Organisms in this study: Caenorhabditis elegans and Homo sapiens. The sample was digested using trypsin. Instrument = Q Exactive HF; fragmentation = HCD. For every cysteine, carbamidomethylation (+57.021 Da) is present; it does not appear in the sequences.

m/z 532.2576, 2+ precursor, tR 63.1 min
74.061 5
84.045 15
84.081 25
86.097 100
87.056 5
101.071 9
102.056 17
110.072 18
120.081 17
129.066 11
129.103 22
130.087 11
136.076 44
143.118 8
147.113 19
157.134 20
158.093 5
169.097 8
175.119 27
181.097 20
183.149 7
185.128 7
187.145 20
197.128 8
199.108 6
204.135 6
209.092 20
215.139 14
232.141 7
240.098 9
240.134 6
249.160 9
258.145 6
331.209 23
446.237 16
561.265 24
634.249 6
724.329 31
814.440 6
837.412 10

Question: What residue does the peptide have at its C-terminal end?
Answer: Residue: arginine (R).

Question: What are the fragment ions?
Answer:
* 175.119 = y1 +R
* 232.141 = y2 +G
* 331.209 = y3 +V
* 446.237 = y4 +D
* 561.265 = y5 +D
* 724.329 = y6 +Y
* 837.412 = y7 +I
* 158.093 = y1-17
* 209.092 = b2-18
* 102.056 = a1
* 199.108 = a2
* 84.045 = E-18 immonium
* 86.097 = L/I immonium
* 136.076 = Y immonium

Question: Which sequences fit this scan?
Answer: EPIYDDVGR
ID confidence: very strong, 99%